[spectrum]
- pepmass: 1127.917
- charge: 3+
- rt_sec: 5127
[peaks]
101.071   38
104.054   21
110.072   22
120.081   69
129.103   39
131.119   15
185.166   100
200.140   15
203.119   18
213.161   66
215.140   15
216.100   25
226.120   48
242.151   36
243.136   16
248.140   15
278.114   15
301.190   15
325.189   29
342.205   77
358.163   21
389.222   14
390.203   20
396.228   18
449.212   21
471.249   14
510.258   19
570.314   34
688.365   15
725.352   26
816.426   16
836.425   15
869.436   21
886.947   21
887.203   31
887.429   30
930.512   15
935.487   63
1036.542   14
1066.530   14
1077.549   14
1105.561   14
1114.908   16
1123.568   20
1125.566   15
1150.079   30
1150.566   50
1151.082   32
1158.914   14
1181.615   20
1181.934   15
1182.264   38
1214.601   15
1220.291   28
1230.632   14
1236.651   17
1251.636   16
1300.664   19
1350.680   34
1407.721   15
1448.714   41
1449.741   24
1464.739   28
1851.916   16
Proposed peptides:
* VIEIDLSAIEPHVN(+0.98)GPFTPDLSTPISQYAEK (moderate, 75%)
Precursor neutral mass: 3380.729 Da
Fragment ions: immonium Q 101.071, immonium H 110.072, immonium F 120.081, y_1-18 129.103, a_2 185.166, b_2 213.161, b_3 342.205, internal EID 358.163, internal IEID 471.249, y_4 510.258, b_5 570.314, y_6 725.352, y_8 935.487, y_9 1036.542, y_10-18 1105.561, y_10 1123.568, y_21^2 1150.079, y_22^2 1214.601, y_11 1236.651, y_13 1448.714

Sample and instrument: Taxonomy: Saccharomyces cerevisiae. Digested with trypsin. The fragments were produced by HCD.